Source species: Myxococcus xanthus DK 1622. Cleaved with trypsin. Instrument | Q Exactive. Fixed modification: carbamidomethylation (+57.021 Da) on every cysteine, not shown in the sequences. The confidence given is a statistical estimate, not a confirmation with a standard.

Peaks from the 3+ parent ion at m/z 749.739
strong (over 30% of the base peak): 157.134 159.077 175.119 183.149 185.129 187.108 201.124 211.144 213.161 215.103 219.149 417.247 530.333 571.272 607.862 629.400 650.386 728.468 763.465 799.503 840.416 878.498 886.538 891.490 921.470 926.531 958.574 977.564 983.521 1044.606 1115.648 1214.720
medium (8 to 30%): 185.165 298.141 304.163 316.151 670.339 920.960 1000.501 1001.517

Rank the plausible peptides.
LASATASALQSMASASAVVLLER, probability 95%

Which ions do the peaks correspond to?
157.134 a(2) | 159.077 internal AS | 175.119 y(1) | 185.129 b(2) | 185.165 internal VL-CO | 213.161 internal VL | 304.163 y(2) | 417.247 y(3) | 530.333 y(4) | 629.400 y(5) | 728.468 y(6) | 799.503 y(7) | 886.538 y(8) | 983.521 b(11)-H2O | 1044.606 y(10) | 1115.648 y(11)

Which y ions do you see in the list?
y1, y2, y3, y4, y5, y6, y7, y8, y10 and y11.

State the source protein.
diguanylate cyclase (MXAN_4463, Q1D3Y9), residues 151 to 173.

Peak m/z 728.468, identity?
Assignment for m/z 728.468: y(6), i.e. the last 6 residues (VVLLER), charge 1+.